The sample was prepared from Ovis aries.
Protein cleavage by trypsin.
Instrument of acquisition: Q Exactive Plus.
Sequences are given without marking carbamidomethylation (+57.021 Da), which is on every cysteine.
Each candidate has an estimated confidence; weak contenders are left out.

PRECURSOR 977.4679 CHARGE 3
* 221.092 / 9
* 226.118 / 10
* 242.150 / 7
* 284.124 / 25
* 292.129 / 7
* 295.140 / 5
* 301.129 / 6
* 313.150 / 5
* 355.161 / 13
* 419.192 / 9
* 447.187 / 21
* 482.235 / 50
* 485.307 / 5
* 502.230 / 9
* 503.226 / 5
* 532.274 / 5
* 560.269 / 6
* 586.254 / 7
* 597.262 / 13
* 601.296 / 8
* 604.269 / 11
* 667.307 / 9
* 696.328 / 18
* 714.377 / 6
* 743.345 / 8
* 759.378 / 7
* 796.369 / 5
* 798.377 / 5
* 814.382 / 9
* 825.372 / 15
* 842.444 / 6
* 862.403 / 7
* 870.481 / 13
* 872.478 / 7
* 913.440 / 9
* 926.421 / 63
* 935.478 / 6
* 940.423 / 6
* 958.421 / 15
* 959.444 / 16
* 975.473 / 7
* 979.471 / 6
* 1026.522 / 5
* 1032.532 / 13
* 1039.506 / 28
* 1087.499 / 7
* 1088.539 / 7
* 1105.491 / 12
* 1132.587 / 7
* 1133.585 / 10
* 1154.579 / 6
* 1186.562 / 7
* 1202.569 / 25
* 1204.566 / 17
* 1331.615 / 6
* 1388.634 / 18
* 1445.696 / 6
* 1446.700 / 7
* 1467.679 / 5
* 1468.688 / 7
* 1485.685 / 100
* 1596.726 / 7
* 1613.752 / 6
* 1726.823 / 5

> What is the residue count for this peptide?
27 amino acid residues.

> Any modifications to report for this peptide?
No.

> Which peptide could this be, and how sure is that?
YGAPGGTPQEFVLQPGEYITEVDGSYR
Posterior probability: 99%

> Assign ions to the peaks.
{"b2": 221.092, "PQ internal": 226.118, "LQ internal": 242.150, "PGE internal": 284.124, "b3": 292.129, "PGGT internal": 313.150, "PQE internal": 355.161, "PGEY internal": 447.187, "y4": 482.235, "PQEF internal": 502.230, "b6": 503.226, "PGEYI internal": 560.269, "b7-H2O": 586.254, "y5": 597.262, "PQEFV internal": 601.296, "b7": 604.269, "y6": 696.328, "PQEFVL internal": 714.377, "y13^2+": 743.345, "y14-H2O^2+": 798.377, "y7": 825.372, "y16^2+": 913.440, "y8": 926.421, "b10-H2O": 940.423, "b10": 958.421, "y9": 1039.506, "b11": 1105.491, "b12-H2O": 1186.562, "y10": 1202.569, "b12": 1204.566, "y11": 1331.615, "y12": 1388.634, "b14": 1445.696, "b14 M+1": 1446.700, "y13-H2O": 1467.679, "y13-H2O M+1": 1468.688, "y13": 1485.685, "y14-NH3": 1596.726, "y14": 1613.752, "y15": 1726.823}